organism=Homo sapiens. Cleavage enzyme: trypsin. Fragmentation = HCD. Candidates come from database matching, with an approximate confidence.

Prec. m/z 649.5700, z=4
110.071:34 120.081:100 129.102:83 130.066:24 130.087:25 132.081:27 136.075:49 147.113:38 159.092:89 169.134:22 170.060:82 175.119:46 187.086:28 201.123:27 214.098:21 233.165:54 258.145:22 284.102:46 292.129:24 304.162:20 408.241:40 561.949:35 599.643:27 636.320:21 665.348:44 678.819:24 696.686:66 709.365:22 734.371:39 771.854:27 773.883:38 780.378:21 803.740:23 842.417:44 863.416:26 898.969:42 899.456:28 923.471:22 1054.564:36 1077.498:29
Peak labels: 129.102 -> y1-H2O, 130.087 -> y1-NH3, 147.113 -> y1, 159.092 -> imm(W), 258.145 -> y2-NH3, 284.102 -> b2-NH3, 665.348 -> y6, 678.819 -> y12++, 771.854 -> y14++, 780.378 -> y7, 803.740 -> y22+++, 863.416 -> y8-CH4SO, 899.456 -> b16-H2O++, 923.471 -> b8-NH3
Candidates, best first:
* WNVSRPSLLADSKDVM[+15.9949]DSTTTQK (confidence 0.90)
Modifications: oxidation on M16; Elemental formula: C109H179N31O40S; Calculated monoisotopic mass: 2594.2646 Da; Precursor error: -5.3 ppm; Intensity explained: 34%; Bond coverage: 6 of 22; Source protein: Pre-mRNA-processing-splicing factor 8 (PRPF8, Q6P2Q9); Species: Homo sapiens; Neutral mass: 2594.251 Da